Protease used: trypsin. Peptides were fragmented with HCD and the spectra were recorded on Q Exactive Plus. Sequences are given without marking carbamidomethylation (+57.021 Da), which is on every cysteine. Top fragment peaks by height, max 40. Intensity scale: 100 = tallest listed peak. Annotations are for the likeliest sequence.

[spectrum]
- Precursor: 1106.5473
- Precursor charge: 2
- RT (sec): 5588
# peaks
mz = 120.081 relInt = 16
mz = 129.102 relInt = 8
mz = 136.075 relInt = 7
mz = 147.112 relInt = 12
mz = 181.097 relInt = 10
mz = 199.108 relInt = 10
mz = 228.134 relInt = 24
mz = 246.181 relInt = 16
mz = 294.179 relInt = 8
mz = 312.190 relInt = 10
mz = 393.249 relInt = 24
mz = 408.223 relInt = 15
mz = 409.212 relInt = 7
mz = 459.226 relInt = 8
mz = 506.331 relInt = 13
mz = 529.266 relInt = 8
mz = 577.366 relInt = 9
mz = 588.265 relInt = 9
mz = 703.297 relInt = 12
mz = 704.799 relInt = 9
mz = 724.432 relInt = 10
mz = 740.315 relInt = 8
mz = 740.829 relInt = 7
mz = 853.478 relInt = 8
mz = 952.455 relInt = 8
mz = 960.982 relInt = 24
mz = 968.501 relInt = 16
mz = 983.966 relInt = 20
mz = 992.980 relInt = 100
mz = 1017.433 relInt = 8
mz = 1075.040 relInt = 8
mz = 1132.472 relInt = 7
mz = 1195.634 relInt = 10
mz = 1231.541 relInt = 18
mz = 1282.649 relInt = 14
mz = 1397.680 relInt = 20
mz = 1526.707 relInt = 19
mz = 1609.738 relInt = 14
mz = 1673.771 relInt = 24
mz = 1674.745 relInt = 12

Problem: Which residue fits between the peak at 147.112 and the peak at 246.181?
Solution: Subtraction gives 99.069, which matches the residue mass of valine (V) (99.068).

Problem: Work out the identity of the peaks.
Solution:
  992.98 y17^2
  1673.77 y14
  228.13 b2
  393.25 y3
  960.98 y17-CH4SO^2
  1397.68 y12
  983.97 y17-H2O^2
  120.08 F immonium
  246.18 y2
  968.50 y8
  408.22 b4-H2O
  1282.65 y11
  506.33 y4
  703.30 internal PTLM(+15.99)ED
  147.11 y1
  724.43 y6
  199.11 internal PT
  181.10 internal PT-H2O
  312.19 internal PTL
  1195.63 y10
  588.27 internal PTLM(+15.99)E
  577.37 y5
  459.23 internal PTLM(+15.99)
  294.18 internal PTL-H2O
  129.10 y1-H2O
  853.48 y7
  409.21 b4-NH3

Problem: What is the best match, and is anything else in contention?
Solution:
- LNPTLM(+15.99)EDSNLDEFALFVK (high)

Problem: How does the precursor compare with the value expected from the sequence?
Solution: The calculated m/z comes out at 1106.5457, for an error of +1.4 ppm.

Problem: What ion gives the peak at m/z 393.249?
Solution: It is y3 at m/z 393.249: the last 3 residues (FVK), charge 1+.

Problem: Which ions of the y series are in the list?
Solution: y1, y2, y3, y4, y5, y6, y7, y8, y10, y11, y12, y14 and y17.

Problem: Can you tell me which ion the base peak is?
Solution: m/z 992.980 is y17^2: the last 17 residues (PTLMEDSNLDEFALFVK), charge 2+.